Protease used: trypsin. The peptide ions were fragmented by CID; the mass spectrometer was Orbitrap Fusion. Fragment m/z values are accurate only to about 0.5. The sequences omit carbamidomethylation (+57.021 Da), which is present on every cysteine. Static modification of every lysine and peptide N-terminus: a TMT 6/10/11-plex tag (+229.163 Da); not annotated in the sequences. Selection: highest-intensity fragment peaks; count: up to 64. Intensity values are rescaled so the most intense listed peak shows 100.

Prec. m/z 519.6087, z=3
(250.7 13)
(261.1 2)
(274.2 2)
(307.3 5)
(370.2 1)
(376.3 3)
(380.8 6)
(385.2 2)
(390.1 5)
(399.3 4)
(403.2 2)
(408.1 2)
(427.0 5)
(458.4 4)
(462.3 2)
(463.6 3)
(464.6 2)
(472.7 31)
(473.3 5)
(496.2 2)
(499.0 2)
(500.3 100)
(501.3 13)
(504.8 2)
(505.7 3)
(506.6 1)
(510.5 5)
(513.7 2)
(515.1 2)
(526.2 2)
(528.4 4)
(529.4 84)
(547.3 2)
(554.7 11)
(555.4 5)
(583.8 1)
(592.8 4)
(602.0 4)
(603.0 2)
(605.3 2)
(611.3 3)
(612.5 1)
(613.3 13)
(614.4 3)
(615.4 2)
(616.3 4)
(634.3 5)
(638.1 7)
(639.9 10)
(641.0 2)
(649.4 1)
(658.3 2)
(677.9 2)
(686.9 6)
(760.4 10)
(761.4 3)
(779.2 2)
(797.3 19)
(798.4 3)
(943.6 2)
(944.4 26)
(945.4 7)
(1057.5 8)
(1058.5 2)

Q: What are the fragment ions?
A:
y4++: 250.7
y5++: 307.3
y6++: 380.8
b5++: 399.3
b6++: 472.7
y4: 500.3
y4 iso1: 501.3
y8++: 505.7
b7++: 529.4
b3: 547.3
y5: 613.3
y5 iso1: 614.4
b4-H2O: 616.3
b4: 634.3
y6: 760.4
y6 iso1: 761.4
b5: 797.3
b5 iso1: 798.4
b6: 944.4
b6 iso1: 945.4
b7: 1057.5
b7 iso1: 1058.5

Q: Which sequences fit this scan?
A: STESYFIPEVR - 0.99

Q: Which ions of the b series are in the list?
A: b3, b4, b5, b6 and b7.

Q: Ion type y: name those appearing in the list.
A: y4, y5, y6 and y8.